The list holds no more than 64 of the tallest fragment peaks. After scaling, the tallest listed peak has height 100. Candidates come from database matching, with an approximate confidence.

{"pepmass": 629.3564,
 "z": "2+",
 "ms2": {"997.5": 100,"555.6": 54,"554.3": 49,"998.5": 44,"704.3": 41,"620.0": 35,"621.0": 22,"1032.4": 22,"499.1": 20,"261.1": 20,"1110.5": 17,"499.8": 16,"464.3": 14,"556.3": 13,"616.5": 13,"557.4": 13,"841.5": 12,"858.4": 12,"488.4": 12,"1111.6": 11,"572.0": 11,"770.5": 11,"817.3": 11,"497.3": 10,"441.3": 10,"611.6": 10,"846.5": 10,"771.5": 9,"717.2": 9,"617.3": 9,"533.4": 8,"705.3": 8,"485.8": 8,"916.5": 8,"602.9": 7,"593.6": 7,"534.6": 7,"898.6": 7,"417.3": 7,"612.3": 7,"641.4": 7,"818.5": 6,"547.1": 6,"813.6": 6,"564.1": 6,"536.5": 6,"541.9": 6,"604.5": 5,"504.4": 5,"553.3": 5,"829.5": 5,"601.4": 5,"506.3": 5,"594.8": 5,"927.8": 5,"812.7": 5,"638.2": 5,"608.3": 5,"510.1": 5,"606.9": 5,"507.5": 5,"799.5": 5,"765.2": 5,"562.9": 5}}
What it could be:
  KNVVISEAGVLE (0.99)
PTMs: none; Formula: C55H96N14O19; Mass error: +0.5 ppm; Bonds covered: 8 of 11; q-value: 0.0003; Species: Ceratopteris richardii; Precursor neutral mass: 1256.698 Da; Residues the ladder does not order: K1-V3, G9-V10
Fragment annotation:
- y(2), 261.1
- y(4), 417.3
- y(5), 488.4
- y(7), 704.3
- y(8), 817.3
- y(9), 916.5
- b(4), 441.3
- b(5), 554.3
- b(6), 641.4
- b(7), 770.5
- b(8), 841.5
- b(10), 997.5
- b(11), 1110.5
- y(8)-18, 799.5
- b(5)-18, 536.5
- p-18^2, 620.0
- y(7) iso1, 705.3
- y(8) iso1, 818.5
- b(10) iso1, 998.5
- b(11) iso1, 1111.6

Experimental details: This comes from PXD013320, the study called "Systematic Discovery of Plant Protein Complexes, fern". Origin (species): Ceratopteris richardii. Conditions of this sample: run type: fraction series; material: frond extract; extract: native extract, size exclusion chromatography. The peptides result from digestion with trypsin. The instrument in this experiment was Orbitrap Fusion. Low-resolution MS/MS; allow 0.5 m/z on fragment masses.